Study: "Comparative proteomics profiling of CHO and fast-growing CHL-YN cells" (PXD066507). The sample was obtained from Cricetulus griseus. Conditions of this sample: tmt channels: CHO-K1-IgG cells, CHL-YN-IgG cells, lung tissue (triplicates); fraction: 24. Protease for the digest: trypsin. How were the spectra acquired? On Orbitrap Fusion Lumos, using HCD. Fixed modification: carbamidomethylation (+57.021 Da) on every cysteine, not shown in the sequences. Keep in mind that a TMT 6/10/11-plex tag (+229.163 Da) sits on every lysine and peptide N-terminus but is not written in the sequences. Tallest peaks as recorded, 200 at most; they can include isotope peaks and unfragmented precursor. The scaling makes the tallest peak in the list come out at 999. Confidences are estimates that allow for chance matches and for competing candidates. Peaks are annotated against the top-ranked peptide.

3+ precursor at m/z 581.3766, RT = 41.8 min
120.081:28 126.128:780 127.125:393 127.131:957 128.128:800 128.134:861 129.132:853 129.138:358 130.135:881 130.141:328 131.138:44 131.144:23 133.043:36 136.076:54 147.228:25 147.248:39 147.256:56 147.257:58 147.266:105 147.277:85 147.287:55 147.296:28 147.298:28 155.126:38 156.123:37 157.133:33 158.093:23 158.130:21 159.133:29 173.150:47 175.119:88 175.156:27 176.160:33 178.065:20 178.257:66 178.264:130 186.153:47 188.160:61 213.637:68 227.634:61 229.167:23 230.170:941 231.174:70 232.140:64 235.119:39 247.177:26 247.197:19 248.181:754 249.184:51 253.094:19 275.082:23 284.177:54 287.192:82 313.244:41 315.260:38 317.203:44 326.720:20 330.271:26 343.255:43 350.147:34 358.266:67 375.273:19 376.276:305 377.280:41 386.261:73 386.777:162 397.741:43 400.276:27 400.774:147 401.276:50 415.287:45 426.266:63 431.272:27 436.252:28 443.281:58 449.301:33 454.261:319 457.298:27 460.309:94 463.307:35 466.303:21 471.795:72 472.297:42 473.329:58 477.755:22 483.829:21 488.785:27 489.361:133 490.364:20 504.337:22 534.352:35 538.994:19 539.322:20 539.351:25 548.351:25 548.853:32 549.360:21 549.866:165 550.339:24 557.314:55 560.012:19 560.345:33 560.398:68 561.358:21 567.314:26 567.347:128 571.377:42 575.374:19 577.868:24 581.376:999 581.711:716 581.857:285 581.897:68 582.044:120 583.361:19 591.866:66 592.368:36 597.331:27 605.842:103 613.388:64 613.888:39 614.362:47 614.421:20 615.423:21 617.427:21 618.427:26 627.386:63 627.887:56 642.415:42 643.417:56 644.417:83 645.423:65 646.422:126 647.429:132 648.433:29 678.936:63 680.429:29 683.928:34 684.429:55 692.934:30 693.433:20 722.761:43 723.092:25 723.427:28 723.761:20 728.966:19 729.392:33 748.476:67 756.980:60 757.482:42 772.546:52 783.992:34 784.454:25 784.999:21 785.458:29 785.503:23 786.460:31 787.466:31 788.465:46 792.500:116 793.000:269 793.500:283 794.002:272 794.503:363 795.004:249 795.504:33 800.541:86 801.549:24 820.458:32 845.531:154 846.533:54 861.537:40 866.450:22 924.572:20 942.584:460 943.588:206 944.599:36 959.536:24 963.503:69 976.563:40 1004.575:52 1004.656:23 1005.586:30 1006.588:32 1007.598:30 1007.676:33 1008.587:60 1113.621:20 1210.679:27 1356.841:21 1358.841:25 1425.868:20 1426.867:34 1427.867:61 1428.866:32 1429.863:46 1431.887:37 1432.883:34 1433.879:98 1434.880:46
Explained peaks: y(1) (376.276) | y(2) (489.361) | y(3) (560.398) | y(4) (647.429) | y(5) (748.476) | y(6) (845.531) | y(7) (942.584) | y(7)++ (471.795) | y(9)++ (678.936) | b(1) (287.192) | b(2) (386.261) | b(3) (443.281) | b(4) (800.541) | b(4)++ (400.774) | b(5)++ (449.301) | b(7)++ (548.351) | b(8)++ (591.866) | b(9)++ (627.386) | b(10)++ (683.928) | y(7)-H2O (924.572) | b(7)-H2O++ (539.351) | a(2) (358.266) | a(3) (415.287) | a(4) (772.546) | precursor-H2O+++ (575.374) | precursor+++ (581.376) | internal PPTSAL (567.314) | intact tag (230.170) | reporter ion (126.128) | reporter ion (127.125) | reporter ion (127.131) | reporter ion (128.128) | reporter ion (128.134) | reporter ion (129.132) | reporter ion (129.138) | reporter ion (130.135) | reporter ion (130.141) | reporter ion (131.138) | reporter ion (131.144) | intact tag 13C (231.174) | y(1) 13C (377.280) | b(4)++ 13C (401.276) | y(7)++ 13C (472.297) | y(2) 13C (490.364) | b(7)++ 13C (548.853) | b(7)++ 13C2 (549.360) | precursor+++ 13C (581.711) | precursor+++ 13C2 (582.044) | b(8)++ 13C (592.368) | b(9)++ 13C (627.887) | y(4) 13C (648.433) | b(10)++ 13C (684.429) | b(4) 13C (801.549) | y(6) 13C (846.533) | y(7) 13C (943.588) | y(7) 13C2 (944.599)
Leading candidate: GVGKPPTSALK
Reliability: firm, 99%
Modified residues: only the fixed ones
Calculated mass: 1741.1070 Da
Precursor error: +0.5 ppm
Bonds covered: 10 of 10
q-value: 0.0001
Precursor neutral mass: 1741.108 Da
Order not shown by the fragments: none